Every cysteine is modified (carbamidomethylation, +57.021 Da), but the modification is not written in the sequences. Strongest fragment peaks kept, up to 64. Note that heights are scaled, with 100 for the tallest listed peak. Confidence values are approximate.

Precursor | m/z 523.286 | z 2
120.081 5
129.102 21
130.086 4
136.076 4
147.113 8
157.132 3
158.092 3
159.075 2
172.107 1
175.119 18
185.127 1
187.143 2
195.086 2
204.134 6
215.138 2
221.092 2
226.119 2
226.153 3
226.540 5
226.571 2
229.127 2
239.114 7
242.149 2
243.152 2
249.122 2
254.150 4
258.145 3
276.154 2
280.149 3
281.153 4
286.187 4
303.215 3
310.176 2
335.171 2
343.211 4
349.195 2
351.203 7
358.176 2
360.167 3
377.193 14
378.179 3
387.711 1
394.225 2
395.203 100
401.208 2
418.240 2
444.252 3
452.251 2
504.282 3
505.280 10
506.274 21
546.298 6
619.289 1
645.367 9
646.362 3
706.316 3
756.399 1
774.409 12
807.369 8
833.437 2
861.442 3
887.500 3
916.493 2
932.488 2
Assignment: GTIEVQKDR (confidence 98%)
Monoisotopic mass: 1044.5564 Da; Matched intensity: 18%; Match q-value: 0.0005; Protein: Uncharacterized protein (Ferpe_1260, H9UCU7); Species: Fervidobacterium pennivorans
Explained peaks: 158.09 = y1-NH3, 159.08 = b2, 175.12 = y1, 254.15 = b3-H2O, 387.71 = y6²⁺, 401.21 = b4, 418.24 = y3, 444.25 = y7²⁺, 546.30 = y4, 645.37 = y5, 756.40 = y6-H2O, 774.41 = y6, 887.50 = y7

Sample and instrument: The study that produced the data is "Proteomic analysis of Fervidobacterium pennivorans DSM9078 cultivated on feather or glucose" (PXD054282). The sample originates from Fervidobacterium pennivorans DSM 9078. Sample conditions: strain: DSM 9078; genome: CP003260. Enzyme used for proteolysis: trypsin. Measurements were performed with Orbitrap Exploris 480 as the instrument.